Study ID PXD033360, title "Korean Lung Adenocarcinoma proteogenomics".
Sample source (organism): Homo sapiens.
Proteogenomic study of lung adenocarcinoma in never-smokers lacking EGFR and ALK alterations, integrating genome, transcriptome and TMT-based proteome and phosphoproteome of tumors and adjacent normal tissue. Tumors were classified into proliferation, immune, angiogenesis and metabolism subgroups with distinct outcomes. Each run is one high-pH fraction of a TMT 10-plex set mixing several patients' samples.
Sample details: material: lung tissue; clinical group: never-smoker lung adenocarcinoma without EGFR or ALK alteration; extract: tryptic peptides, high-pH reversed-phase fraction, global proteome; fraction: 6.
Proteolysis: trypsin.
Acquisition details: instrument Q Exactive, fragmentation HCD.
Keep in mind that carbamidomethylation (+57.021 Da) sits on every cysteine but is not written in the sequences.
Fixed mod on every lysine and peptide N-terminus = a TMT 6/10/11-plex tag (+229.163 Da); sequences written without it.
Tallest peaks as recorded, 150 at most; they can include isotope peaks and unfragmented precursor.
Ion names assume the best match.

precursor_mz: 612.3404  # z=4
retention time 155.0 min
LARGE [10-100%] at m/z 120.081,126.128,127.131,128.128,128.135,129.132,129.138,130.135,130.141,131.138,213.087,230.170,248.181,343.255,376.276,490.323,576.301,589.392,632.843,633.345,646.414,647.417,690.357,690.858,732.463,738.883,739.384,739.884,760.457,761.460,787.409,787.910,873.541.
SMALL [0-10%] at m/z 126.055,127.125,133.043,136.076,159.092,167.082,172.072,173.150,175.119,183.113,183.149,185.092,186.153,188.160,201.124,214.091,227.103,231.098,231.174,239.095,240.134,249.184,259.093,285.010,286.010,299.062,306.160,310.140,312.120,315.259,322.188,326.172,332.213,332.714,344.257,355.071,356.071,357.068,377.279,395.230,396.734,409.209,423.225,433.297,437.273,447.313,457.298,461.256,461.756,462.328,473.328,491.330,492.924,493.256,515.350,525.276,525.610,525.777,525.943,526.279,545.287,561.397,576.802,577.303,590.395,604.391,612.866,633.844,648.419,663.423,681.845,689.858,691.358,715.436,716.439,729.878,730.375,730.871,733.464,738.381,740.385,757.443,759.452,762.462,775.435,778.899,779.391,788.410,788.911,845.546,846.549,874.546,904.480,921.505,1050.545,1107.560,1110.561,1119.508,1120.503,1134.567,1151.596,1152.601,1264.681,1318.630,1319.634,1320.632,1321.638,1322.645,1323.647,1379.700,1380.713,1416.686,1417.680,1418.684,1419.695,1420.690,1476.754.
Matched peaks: y1 +K at 376.276; y3 +MR at 663.423; y3^2+ at 332.213; y4^2+ +E at 396.734; y5 +E at 921.505; y5^2+ at 461.256; y6 +E at 1050.545; y7 +T at 1151.596; y7^2+ at 576.301; y8 +I at 1264.681; y8^2+ at 632.843; y9 +D at 1379.700; y9^2+ at 690.357; y10 +P at 1476.754; y10^2+ at 738.883; y10^3+ at 492.924; y11^2+ +P at 787.409; y11^3+ at 525.276; b1 +L at 343.255; b2 +F at 490.323; b3 +V at 589.392; b4 +G at 646.414; b5 +N at 760.457; b6 +L at 873.541; y2-17 at 515.350; y4-17 at 775.435; y5-17 at 904.480; y7-17 at 1134.567; y9-17^2+ at 681.845; y10-18^2+ at 729.878; y10-17^2+ at 730.375; y11-17^2+ at 778.899; a1 at 315.259; a2 at 462.328; a3 at 561.397; a5 at 732.463; a6 at 845.546; internal GN at 172.072; internal PD-28 at 185.092; internal PD at 213.087; internal TE at 231.098; internal EE at 259.093; internal PPD at 310.140; internal PDI at 326.172; internal LPPD at 423.225; F immonium at 120.081; intact tag at 230.170; reporter at 126.128; reporter at 127.125; reporter at 127.131; reporter at 128.128; reporter at 128.135; reporter at 129.132; reporter at 129.138; reporter at 130.135; reporter at 130.141; reporter at 131.138; internal PD M+1 at 214.091; intact tag M+1 at 231.174; y3^2+ M+1 at 332.714; b1 M+1 at 344.257; y1 M+1 at 377.279; y5^2+ M+1 at 461.756; b2 M+1 at 491.330; y10^3+ M+1 at 493.256; y11^3+ M+1 at 525.610; y11^3+ M+2 at 525.943; y11^3+ M+3 at 526.279; y7^2+ M+1 at 576.802; y7^2+ M+2 at 577.303; b3 M+1 at 590.395; y8^2+ M+1 at 633.345; y8^2+ M+2 at 633.844; b4 M+1 at 647.417; b4 M+2 at 648.419; y9^2+ M+1 at 690.858; y9^2+ M+2 at 691.358; y10-17^2+ M+1 at 730.871; a5 M+1 at 733.464; y10^2+ M+1 at 739.384; y10^2+ M+2 at 739.884; y10^2+ M+3 at 740.385; b5 M+1 at 761.460; b5 M+2 at 762.462; y11^2+ M+1 at 787.910; y11^2+ M+2 at 788.410; y11^2+ M+3 at 788.911; a6 M+1 at 846.549; b6 M+1 at 874.546; y7 M+1 at 1152.601; y9 M+1 at 1380.713
Peptide call: LFVGNLPPDITEEEMRK
Conf.: 99%
Monoisotopic mass: 2445.3343 Da
Error: -0.7 ppm
Matched intensity: 85%
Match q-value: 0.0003
Species: Homo sapiens